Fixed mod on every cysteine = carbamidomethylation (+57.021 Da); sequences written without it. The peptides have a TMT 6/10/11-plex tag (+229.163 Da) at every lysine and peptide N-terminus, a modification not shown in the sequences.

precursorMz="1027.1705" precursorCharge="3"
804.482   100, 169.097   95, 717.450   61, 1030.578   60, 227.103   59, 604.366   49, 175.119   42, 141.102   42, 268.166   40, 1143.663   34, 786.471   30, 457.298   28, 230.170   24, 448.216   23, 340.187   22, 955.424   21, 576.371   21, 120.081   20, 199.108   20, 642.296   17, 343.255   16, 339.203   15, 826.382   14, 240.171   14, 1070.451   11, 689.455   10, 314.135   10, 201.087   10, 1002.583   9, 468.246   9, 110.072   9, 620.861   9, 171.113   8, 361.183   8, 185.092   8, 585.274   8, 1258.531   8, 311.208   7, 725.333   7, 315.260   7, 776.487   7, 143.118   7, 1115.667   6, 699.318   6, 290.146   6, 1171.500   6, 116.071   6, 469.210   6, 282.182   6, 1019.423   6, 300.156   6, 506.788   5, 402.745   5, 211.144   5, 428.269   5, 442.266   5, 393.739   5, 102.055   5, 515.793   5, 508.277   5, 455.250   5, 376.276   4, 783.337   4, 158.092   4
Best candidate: LNFLSPELPAVAEFSTN(+0.98)ETM(+15.99)GHSADR
Chance of being right: 65%
Not ruled out: LNFLSPELPAVAEFSTNETM(+15.99)GHSADR isolated at M+1 (20%)
A deamidated peptide is hard to tell from a heavier isotope of the unmodified one.
Peak identities (best match): 175.119 [y1]; 290.146 [y2]; 361.183 [y3]; 448.216 [y4]; 585.274 [y5]; 642.296 [y6]; 1019.423 [y9]; 343.255 [b1]; 457.298 [b2]; 604.366 [b3]; 717.450 [b4]; 804.482 [b5]; 1030.578 [b7]; 1143.663 [b8]; 158.092 [y1-NH3]; 725.333 [y7-CH4SO]; 826.382 [y8-CH4SO]; 955.424 [y9-CH4SO]; 1070.451 [y10-CH4SO]; 1171.500 [y11-CH4SO]; 1258.531 [y12-CH4SO]; 786.471 [b5-H2O]; 315.260 [a1]; 576.371 [a3]; 689.455 [a4]; 776.487 [a5]; 1002.583 [a7]; 1115.667 [a8]; 141.102 [int PA-CO]; 143.118 [int AV-CO]; 169.097 [int PA]; 171.113 [int AV]; 185.092 [int SP]; 199.108 [int PE-CO]; 201.087 [int AE]; 211.144 [int LP]; 227.103 [int PE]; 268.166 [int PAV]; 282.182 [int LPA]; 300.156 [int VAE]; 314.135 [int SPE]; 339.203 [int PAVA]; 340.187 [int PEL]; 468.246 [int PAVAE]; 508.277 [int PELPA]; 102.055 [immonium E]; 110.072 [immonium H]; 120.081 [immonium F]; 230.170 [intact tag]

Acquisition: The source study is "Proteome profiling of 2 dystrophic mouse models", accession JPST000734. Organism: Mus musculus. Recorded for this sample: strain: C57BL/6 background; material: tibialis anterior muscle; health: mixed: healthy and Duchenne muscular dystrophy models; multiplexed genotypes: wild type, mdx, mdx52 (3 mice each); fraction: IEF fraction 18. Protease: trypsin. Instrument: Q Exactive (fragmentation by HCD).